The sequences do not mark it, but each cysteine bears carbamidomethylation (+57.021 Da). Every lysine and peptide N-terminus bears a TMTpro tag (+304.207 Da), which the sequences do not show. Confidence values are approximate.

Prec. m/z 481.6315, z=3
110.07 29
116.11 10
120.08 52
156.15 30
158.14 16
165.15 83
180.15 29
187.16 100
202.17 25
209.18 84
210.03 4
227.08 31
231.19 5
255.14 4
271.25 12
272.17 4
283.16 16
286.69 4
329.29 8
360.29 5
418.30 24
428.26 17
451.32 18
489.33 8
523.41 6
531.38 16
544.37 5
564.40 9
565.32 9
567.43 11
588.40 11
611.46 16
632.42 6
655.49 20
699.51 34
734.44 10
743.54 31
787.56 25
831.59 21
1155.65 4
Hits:
1. LLLSFHGVPR: 0.99
Elemental formula: C62[13C]7H112N16[15N]2O15 | Theoretical neutral mass: 1441.8730 Da | Precursor error: -0.2 ppm | Intensity explained: 20% | Observed mass: 1441.873 Da
Fragment ions: 110.07 imm. H | 120.08 imm. F | 255.14 y2-NH3 | 272.17 y2 | 283.16 y5(2+) | 418.30 b1 | 428.26 y4 | 531.38 b2 | 565.32 y5

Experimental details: Protease used: trypsin. The spectra were recorded on Orbitrap Exploris 480. These are deconvoluted peaks, so an ion of higher charge, the precursor included, can appear at its 1+ m/z.